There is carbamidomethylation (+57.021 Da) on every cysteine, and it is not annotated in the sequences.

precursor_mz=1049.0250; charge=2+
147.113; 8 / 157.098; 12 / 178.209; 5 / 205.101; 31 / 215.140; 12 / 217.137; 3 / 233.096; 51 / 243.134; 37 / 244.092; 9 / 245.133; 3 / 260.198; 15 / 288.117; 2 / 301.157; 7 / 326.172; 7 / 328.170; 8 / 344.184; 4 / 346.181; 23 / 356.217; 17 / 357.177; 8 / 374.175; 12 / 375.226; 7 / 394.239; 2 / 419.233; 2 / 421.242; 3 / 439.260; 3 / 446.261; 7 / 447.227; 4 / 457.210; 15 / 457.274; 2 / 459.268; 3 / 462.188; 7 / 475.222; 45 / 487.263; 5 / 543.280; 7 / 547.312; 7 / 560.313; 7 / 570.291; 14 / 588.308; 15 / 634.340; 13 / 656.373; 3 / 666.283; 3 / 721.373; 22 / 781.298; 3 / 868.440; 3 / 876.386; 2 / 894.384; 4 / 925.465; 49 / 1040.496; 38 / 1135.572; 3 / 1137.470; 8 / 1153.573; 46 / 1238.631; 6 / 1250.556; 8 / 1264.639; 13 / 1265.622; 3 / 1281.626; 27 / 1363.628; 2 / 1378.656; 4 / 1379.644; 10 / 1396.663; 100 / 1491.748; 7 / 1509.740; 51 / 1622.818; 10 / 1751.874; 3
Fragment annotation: 147.11 -> y1 | 260.20 -> y2 | 375.23 -> y3 | 446.26 -> y4 | 547.31 -> y5 | 634.34 -> y6 | 721.37 -> y7 | 868.44 -> y8 | 925.47 -> y9 | 1040.50 -> y10 | 1153.57 -> y11 | 1281.63 -> y12 | 1396.66 -> y13 | 1509.74 -> y14 | 1622.82 -> y15 | 1751.87 -> y16 | 233.10 -> b2 | 346.18 -> b3 | 475.22 -> b4 | 588.31 -> b5 | 1135.57 -> y11-H2O | 1378.66 -> y13-H2O | 1379.64 -> y13-NH3 | 1491.75 -> y14-H2O | 328.17 -> b3-H2O | 457.21 -> b4-H2O | 570.29 -> b5-H2O | 205.10 -> a2 | 447.23 -> a4 | 560.31 -> a5 | 215.14 -> internal LE-CO | 217.14 -> internal ML-CO | 243.13 -> internal LE | 244.09 -> internal N(deam)Q | 245.13 -> internal ML | 288.12 -> internal TAD | 356.22 -> internal LEL | 357.18 -> internal LN(deam)Q | 374.18 -> internal MLE | 487.26 -> internal MLEL
Rank 1: TMLELLN(deam)QLDGFSSTADIK
P(correct): 0.99
Modified residues: deamidation on N7
Molecular formula: C91H149N21O33S
Theoretical neutral mass: 2096.0347 Da
Mass error: +0.3 ppm
Share of listed intensity explained: 86%
Bond coverage: 17 of 18
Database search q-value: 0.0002
Neutral mass: 2096.035 Da

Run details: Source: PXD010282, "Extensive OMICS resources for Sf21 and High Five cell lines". Species listed for the study: Spodoptera frugiperda and Trichoplusia ni. Conditions of this sample: strain: High Five; material: cells; extract: tryptic peptides, high pH reversed-phase prefractionated; method: MaxQuant Andromeda peak list, HCD FTMS. Cleavage enzyme: trypsin. The peak lists were processed by MaxQuant, which moves fragments of known charge to their 1+ m/z.